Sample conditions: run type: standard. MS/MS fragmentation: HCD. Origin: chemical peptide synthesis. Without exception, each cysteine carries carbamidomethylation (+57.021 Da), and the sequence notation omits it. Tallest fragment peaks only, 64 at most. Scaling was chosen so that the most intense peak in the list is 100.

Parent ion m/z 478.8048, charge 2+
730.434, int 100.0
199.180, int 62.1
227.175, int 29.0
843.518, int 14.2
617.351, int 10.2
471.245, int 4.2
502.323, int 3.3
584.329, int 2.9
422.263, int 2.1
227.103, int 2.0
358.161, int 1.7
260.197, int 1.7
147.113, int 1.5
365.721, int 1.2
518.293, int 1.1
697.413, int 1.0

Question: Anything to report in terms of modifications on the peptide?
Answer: None.

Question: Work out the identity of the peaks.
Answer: 147.113 (y1), 260.197 (y2), 502.323 (y4), 617.351 (y5), 730.434 (y6), 365.721 (y6++), 843.518 (y7), 422.263 (y7++), 227.175 (b2), 584.329 (b5), 697.413 (b6), 199.180 (a2), 358.161 (int. IDE), 471.245 (int. IIDE)

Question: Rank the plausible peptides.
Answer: IIIDELIK
Certainty: 99%

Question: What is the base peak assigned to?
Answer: The peak at m/z 730.434 is y6: the last 6 residues (IDELIK), charge 1+.

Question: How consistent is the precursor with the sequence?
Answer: Calc. m/z 478.8050, error -0.4 ppm.

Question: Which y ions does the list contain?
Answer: y1, y2, y4, y5, y6 and y7.